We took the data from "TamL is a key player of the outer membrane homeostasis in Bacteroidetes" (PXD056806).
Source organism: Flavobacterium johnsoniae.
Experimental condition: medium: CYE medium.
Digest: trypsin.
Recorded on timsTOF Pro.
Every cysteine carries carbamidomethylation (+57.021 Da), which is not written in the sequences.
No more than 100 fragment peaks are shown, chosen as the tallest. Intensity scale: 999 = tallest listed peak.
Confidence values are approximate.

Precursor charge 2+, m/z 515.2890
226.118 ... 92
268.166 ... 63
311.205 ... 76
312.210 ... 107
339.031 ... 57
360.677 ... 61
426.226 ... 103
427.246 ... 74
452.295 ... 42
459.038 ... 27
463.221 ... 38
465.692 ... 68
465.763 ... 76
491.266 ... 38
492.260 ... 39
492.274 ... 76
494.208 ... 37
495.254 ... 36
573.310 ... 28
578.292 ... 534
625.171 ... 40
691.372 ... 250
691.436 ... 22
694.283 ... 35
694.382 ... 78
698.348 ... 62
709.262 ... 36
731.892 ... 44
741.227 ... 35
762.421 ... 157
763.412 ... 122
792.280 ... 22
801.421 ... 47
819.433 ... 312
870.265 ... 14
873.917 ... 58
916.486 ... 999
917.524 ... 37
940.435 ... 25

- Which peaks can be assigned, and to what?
  * 491.27 = y5
* 578.29 = y6 +S
* 691.37 = y7 +L
* 762.42 = y8 +A
* 819.43 = y9 +G
* 916.49 = y10 +P
* 268.17 = b3 +IPG
* 452.30 = b5 +AL
* 801.42 = y9-H2O
* 226.12 = internal-PGA

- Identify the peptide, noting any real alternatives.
  #1 IPGALSSGTAR | 99%

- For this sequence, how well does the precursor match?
  theoretical_mz=515.2880; error=+1.9 ppm.